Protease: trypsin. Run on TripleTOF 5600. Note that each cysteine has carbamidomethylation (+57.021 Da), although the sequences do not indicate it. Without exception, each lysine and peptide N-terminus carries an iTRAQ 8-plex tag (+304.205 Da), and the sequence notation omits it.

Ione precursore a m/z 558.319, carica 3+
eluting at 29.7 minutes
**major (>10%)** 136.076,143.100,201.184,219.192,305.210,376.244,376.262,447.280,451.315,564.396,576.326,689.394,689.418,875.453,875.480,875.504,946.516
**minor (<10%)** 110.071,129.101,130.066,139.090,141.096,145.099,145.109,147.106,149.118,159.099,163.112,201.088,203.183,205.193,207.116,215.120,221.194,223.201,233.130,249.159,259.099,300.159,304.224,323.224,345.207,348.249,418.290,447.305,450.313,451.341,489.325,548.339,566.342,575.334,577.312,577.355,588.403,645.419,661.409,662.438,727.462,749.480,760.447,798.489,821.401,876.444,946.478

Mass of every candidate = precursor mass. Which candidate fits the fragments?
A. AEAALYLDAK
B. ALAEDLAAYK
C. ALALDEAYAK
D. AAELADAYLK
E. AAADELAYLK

Selected: D, AAELADAYLK.

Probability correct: 95%
Ion assignments:
576.326,b3
451.315,y1
136.076,Imm-Y
564.396,y2
376.244,b1
447.280,b2
689.418,b4
946.516,b7
875.480,b6
305.210,whole tag
727.462,y3
548.339,a3
760.447,b5
348.249,a1
661.409,a4
300.159,internal LAD
201.088,internal AE
798.489,y4